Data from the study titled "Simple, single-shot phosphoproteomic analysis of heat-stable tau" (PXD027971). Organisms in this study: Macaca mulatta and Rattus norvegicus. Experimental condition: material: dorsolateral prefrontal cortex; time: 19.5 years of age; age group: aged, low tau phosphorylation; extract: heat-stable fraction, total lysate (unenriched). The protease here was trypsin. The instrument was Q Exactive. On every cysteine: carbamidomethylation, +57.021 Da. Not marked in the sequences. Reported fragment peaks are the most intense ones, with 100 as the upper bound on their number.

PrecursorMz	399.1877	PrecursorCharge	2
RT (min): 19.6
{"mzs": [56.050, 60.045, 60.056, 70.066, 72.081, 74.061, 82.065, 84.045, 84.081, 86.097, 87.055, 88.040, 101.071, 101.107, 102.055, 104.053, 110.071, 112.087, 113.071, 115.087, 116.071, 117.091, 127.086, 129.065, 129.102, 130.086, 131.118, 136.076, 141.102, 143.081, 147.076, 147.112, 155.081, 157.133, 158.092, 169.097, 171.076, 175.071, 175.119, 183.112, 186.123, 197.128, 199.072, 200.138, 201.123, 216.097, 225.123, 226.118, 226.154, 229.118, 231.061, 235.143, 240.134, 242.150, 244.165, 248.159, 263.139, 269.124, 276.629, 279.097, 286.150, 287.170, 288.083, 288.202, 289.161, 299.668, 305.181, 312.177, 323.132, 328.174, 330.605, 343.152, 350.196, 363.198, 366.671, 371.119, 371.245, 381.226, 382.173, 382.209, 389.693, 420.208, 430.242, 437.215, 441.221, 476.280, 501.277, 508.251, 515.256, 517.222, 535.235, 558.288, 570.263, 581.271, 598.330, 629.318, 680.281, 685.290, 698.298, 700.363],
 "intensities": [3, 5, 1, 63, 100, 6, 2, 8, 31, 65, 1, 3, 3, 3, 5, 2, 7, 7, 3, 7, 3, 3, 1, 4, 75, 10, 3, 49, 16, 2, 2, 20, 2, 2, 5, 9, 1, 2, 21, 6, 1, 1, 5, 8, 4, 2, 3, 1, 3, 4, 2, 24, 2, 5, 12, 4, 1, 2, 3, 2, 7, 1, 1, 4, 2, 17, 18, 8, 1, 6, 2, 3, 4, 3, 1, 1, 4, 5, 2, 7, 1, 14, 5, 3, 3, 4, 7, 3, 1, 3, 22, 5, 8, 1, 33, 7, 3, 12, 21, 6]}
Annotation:
V immonium 72.081
y1-18 129.102
Y immonium 136.076
K-17 immonium 84.081
a2 235.143
y5 535.235
y6 698.298
y1 147.112
y3 305.181
y4 420.208
y1-17 130.086
T immonium 74.061
y2 248.159
D immonium 88.040
y6-18 680.281
y5-18 517.222
K immonium 101.107
internal-DDG 288.083
b2 263.139
y3-18 287.170
Interpretation: VYDDGTK
Estimated confidence: near certain
Modifications: none; Elemental formula: C34H52N8O14; Matched intensity: 45%; Backbone bonds with an ion: 6 of 6